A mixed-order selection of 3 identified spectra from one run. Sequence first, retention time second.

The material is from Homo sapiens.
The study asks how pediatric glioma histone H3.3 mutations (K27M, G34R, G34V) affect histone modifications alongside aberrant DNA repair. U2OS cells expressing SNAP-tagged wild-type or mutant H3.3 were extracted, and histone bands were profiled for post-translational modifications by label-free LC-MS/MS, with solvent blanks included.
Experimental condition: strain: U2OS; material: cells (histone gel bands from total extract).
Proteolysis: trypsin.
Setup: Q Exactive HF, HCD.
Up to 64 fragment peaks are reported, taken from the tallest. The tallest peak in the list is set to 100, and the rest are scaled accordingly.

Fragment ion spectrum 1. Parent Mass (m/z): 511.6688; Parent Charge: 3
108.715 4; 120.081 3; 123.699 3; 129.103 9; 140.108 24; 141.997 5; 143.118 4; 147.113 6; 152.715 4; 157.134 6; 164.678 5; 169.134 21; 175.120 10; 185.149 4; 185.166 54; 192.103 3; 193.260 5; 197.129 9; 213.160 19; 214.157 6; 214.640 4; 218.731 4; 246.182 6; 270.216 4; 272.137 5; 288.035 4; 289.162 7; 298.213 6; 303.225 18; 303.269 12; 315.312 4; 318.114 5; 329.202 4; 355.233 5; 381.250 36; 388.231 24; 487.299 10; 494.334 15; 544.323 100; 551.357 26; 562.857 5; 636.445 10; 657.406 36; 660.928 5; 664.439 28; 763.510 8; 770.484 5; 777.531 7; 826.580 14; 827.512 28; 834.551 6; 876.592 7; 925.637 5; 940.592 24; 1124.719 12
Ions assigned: 544.323 y5 | 185.166 a2 | 657.406 y6 | 381.250 int. PVK(+56.03) | 664.439 int. PVK(+56.03)LGI | 827.512 y8 | 551.357 int. PVK(+56.03)LG | 388.231 y3 | 940.592 y9 | 169.134 int. PV-CO | 213.160 b2 | 494.334 int. IPVK(+56.03) | 1124.719 y10 | 487.299 y4 | 175.120 y1 | 197.129 int. PV | 763.510 b7 | 289.162 y2 | 876.592 b8 | 298.213 int. K(+56.03)L | 272.137 y2-NH3 | 562.857 y10++ | 660.928 y12++ | 355.233 int. K(+56.03)LG | 770.484 y7 | 270.216 int. K(+56.03)L-CO | 329.202 y6++
Proposed sequence: VIPVK(+56.03)LGIIGVVNR [high]
Elution time: 64.8 minutes

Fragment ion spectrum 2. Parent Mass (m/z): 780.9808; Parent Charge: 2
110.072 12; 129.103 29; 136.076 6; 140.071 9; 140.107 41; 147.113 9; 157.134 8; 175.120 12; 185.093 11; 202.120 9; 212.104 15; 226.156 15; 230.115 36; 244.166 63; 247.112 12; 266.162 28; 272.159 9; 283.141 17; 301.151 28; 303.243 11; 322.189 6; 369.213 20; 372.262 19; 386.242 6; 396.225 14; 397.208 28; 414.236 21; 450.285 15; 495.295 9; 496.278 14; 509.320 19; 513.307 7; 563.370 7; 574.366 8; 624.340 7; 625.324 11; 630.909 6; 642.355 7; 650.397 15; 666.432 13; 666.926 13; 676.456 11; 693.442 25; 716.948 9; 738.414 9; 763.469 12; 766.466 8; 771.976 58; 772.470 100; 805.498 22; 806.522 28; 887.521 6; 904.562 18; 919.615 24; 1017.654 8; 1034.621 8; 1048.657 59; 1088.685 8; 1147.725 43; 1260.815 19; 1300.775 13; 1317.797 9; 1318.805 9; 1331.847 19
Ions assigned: 772.470 p-NH3++ | 244.166 y2 | 1048.657 y8 | 771.976 p-H2O++ | 1147.725 y9 | 230.115 b2 | 129.103 y1-H2O | 301.151 b3 | 266.162 int. HK | 397.208 b4-NH3 | 806.522 y6 | 693.442 y5 | 919.615 y7 | 414.236 b4 | 372.262 y3 | 509.320 y4 | 1260.815 y10 | 1331.847 y11 | 283.141 b3-H2O | 226.156 y2-H2O | 212.104 b2-H2O | 650.397 b11-H2O++ | 450.285 int. K(+56.03)HK | 396.225 b4-H2O | 496.278 b5-NH3 | 1300.775 b11-NH3 | 666.432 y11++ | 110.072 imm H | 625.324 b6-NH3 | 1318.805 b11 M+1 | 1317.797 b11 | 716.948 y12++ | 202.120 a2 | 738.414 b7-NH3 | 147.113 y1 | 495.295 b5-H2O | 1034.621 b9-H2O | 574.366 y9++ | 624.340 b6-H2O | 563.370 int. LK(+56.03)HK | 513.307 b5 | 642.355 b6 | 322.189 int. K(+56.03)H | 630.909 y10++ | 386.242 a4
Proposed sequence: QTALVELLK(+56.03)HKPK [high]
Elution time: 53.7 minutes

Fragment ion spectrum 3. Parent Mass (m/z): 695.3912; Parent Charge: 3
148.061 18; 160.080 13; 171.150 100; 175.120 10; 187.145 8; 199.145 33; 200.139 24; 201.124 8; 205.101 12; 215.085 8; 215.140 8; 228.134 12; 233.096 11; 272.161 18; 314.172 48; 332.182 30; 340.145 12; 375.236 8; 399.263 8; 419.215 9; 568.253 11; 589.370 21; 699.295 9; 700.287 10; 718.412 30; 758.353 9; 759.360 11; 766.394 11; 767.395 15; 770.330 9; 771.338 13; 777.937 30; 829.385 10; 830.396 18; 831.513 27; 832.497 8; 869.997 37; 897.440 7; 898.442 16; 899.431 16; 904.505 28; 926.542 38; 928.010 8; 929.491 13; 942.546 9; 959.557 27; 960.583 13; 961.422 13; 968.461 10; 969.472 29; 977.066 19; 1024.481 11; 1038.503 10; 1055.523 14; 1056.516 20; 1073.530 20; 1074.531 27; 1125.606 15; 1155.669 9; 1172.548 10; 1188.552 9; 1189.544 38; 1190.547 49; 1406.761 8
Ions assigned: 926.542 y15++ | 869.997 y14++ | 777.937 y13++ | 718.412 y6 | 959.557 y8 | 589.370 y5 | 977.066 y16++ | 1125.606 b9 | 929.491 b7 | 205.101 a2 | 233.096 b2 | 175.120 y1 | 1155.669 y10 | 399.263 int. TLK(+56.03) | 375.236 y3 | 215.085 b2-H2O
Proposed sequence: MTLK(+56.03)NREPVQLETLSIR [high]
Elution time: 56.9 minutes